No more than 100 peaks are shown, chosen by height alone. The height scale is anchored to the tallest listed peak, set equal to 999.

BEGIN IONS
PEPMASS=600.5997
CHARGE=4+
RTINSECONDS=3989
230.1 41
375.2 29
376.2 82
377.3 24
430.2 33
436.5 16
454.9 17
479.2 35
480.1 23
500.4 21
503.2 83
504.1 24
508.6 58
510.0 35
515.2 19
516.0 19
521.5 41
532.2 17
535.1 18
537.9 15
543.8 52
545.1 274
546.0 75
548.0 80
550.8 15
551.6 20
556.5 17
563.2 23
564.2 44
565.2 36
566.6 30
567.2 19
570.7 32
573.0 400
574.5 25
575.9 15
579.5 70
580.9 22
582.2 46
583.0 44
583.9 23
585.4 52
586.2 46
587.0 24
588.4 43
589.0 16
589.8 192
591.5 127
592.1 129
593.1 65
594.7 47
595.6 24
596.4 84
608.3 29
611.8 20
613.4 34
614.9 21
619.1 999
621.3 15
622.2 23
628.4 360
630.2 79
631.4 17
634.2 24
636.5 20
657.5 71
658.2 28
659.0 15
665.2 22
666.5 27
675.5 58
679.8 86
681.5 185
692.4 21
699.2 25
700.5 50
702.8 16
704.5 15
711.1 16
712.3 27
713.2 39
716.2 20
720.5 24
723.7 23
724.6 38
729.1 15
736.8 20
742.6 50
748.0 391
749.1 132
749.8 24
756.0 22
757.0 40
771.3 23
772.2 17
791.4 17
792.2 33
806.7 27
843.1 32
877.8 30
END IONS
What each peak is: y1 +K[TMT6plex] (376.2) | y9²⁺ (573.0) | y11²⁺ +VD (679.8) | y15³⁺ (619.1) | b2 +[TMT6plex]-AE (430.2) | b3 +D (545.1) | b9²⁺ (628.4) | prec-H2O⁴⁺ (596.4) | y1 M+1 (377.3) | b3 M+1 (546.0)
Rank 1: [TMT6plex]-AEDLLNRVDQGAATALRK[TMT6plex] - 99%
PTMs: a TMT 6/10/11-plex tag on the N-terminus and a TMT 6/10/11-plex tag on K18
Elemental formula: C97[13C]8H181N29[15N]2O32
Precursor mass error: -0.0 ppm
Share of listed intensity explained: 39%
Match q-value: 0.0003
Species: Mus musculus

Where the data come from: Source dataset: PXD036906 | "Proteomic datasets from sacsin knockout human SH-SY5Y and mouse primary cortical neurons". Taxonomy: Mus musculus. Digestion was done with trypsin. Method used for fragmentation: CID. MS2 resolution: low (0.5 m/z tolerance).